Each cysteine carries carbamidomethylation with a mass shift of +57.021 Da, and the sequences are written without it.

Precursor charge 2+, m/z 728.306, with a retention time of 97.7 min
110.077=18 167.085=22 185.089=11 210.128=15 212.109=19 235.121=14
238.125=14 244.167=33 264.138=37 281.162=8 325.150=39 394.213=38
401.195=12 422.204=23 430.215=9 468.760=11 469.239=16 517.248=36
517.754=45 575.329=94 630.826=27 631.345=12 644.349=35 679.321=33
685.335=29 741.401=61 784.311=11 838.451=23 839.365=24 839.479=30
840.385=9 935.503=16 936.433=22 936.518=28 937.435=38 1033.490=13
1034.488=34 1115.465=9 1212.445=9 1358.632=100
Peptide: [Acetyl]-AAAS[Phospho]PPPS[Phospho]PPHPK
Match probability: 99%
Modified residues: acetylation on the N-terminus, phosphorylation on S4 and phosphorylation on S8; Elemental formula: C59H92N16O23P2; Backbone bonds with an ion: 6 of 12; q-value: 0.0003; Precursor neutral mass: 1454.597 Da
Matched peaks:
244.167 → y2
575.329 → y5
839.365 → y7
936.433 → y8
1033.490 → y9
517.248 → y9^2
185.089 → b2
1212.445 → b11
644.349 → y6-H3PO4
741.401 → y7-H3PO4
838.451 → y8-H3PO4
935.503 → y9-H3PO4
325.150 → b4-H3PO4
422.204 → b5-H3PO4
679.321 → p-H3PO4^2
517.754 → y9^2 isotope

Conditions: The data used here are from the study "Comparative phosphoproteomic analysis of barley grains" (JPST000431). The study asks how abscisic acid signalling through protein phosphorylation changes during after-ripening, when barley seed dormancy is lost. Phosphoproteomes of embryos from barley grains were compared. Recorded for this sample: organism: Hordeum vulgare; material: seed embryo; extract: phosphopeptide enrichment (HAMMOC). The digest was prepared with trypsin. Instrument of acquisition: TripleTOF 5600.